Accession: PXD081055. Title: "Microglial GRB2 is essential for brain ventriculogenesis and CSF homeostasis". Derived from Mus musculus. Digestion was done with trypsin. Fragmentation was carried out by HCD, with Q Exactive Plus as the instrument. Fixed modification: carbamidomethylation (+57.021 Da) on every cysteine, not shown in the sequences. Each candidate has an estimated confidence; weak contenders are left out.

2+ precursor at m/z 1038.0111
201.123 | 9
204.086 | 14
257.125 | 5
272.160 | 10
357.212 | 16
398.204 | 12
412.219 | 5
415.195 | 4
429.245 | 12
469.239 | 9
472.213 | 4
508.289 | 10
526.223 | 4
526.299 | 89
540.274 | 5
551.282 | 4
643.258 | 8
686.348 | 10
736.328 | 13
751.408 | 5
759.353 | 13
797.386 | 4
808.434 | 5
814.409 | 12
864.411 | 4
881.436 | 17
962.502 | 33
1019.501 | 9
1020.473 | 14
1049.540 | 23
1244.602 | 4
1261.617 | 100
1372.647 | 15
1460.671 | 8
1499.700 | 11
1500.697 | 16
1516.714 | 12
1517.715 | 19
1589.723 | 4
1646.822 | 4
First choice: SLAASGAQQPDSPGGPQPPGQK
Probability: 0.99
Molecular formula: C87H139N27O32
Mass error: -0.1 ppm
Bonds covered: 11 of 21
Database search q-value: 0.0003
Stretches of unproven order: S1-L2, A4-A7, P10-D11, P13-G14, P16-Q17, P19-K22
Ion assignments: 201.123: b2, 257.125: int(QQ), 272.160: b3, 412.219: b5-H2O, 429.245: y4, 469.239: b6-H2O, 526.299: y5, 540.274: b7-H2O, 686.348: b8, 751.408: y7, 797.386: b9-NH3, 808.434: y8, 814.409: b9, 962.502: y10, 1049.540: y11, 1244.602: y13-NH3, 1261.617: y13, 1372.647: y14-NH3, 1500.697: y15-NH3, 1517.715: y15